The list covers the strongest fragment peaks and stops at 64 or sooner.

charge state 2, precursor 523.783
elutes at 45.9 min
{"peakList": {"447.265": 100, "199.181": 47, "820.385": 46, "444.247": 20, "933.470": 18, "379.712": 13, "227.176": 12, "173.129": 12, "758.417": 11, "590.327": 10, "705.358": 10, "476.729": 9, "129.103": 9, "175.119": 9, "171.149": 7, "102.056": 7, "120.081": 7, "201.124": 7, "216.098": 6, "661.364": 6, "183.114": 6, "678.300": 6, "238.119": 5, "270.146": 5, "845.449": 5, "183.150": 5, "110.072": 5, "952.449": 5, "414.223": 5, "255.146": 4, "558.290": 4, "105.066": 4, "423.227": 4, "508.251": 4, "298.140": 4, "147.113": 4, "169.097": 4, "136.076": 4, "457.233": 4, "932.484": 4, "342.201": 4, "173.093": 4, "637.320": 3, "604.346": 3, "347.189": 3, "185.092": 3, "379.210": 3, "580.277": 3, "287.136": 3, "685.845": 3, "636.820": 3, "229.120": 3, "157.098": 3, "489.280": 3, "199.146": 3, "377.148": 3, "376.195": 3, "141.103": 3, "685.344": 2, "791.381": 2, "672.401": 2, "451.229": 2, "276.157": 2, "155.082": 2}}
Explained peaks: y1 +K at 147.113, y2 +E at 276.157, y3 +A at 347.189, y4 +P at 444.247, y5 +N at 558.290, y6 +F at 705.358, y7 +D at 820.385, y8 +L at 933.470, b2 +IL at 227.176, b3 +D at 342.201, y1-H2O at 129.103, a2 at 199.181, internal-PAE at 298.140, internal-DFN at 377.148, immonium E at 102.056, immonium F at 120.081
Suggested sequence: ILDFNPAEK
Probability: 99%
PTMs: none
Monoisotopic mass: 1045.5444 Da
Explained intensity: 38%
Bonds covered: 8 of 8
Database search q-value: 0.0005
Protein: 30S ribosomal protein S1 (rpsA, A0ABT6THN4)
Another precursor seems to contribute: LSSPATLNSR, charge 2, m/z 523.29; its peaks: y1 at 175.119, b2 at 201.124, y3 at 376.195, y4 at 489.280, y5 at 590.327, y6 at 661.364, y7 at 758.417, y8 at 845.449, y9 at 932.484

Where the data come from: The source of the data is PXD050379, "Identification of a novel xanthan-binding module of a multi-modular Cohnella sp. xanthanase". The sample is from Cohnella sp. Culture supernatants in LDS buffer, short NuPAGE run, in-gel trypsin digestion; nanoLC C18 110 min gradient on Q Exactive HF-X, positive DDA HCD; MaxQuant LFQ. Peptides were generated by digestion with trypsin. Method used for fragmentation: HCD.